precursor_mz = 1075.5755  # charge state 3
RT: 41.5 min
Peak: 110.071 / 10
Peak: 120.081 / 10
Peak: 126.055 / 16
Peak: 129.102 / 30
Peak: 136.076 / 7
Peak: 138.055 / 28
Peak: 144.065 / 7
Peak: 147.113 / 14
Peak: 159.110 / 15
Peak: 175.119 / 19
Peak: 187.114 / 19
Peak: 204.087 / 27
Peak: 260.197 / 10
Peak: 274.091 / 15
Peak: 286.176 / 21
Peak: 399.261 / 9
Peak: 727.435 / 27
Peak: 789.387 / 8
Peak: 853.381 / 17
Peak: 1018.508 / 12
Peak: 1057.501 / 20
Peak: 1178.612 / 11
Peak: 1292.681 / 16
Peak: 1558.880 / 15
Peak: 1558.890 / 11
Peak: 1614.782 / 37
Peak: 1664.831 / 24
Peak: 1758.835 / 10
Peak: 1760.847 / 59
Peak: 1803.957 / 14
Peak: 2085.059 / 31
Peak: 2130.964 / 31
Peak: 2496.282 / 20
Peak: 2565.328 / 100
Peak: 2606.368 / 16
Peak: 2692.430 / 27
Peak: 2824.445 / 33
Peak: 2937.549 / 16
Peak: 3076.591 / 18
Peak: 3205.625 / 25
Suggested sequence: SVVLMSHLGRPDGSPMPDKYSLKPVAAELK picked at isotope +2 (probable)
Elemental formula: C143H236N38O42S2; Calculated monoisotopic mass: 3221.6941 Da; Share of listed intensity explained: 40%; Backbone bonds with an ion: 10 of 29; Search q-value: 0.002; Neutral mass: 3223.705 Da (M+2 peak)
Interpreted peaks: imm H = 110.071 | y1-H2O = 129.102 | imm Y = 136.076 | y1 = 147.113 | a2 = 159.110 | y2 = 260.197 | b3 = 286.176 | b4 = 399.261 | y7 = 727.435 | y22(2+) = 1178.612 | b12 = 1292.681 | y14 = 1558.880 | b16 = 1664.831 | b23 = 2496.282 | y24 = 2606.368 | b25 = 2692.430 | y26 = 2824.445 | y27 = 2937.549 | b29 = 3076.591

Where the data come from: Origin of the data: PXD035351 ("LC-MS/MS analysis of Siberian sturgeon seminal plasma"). The origin of the sample is Acipenser baerii. Sample conditions: material: seminal plasma; treatment: LH-RH injection. enzyme=trypsin. Recorded on Orbitrap Exploris 480.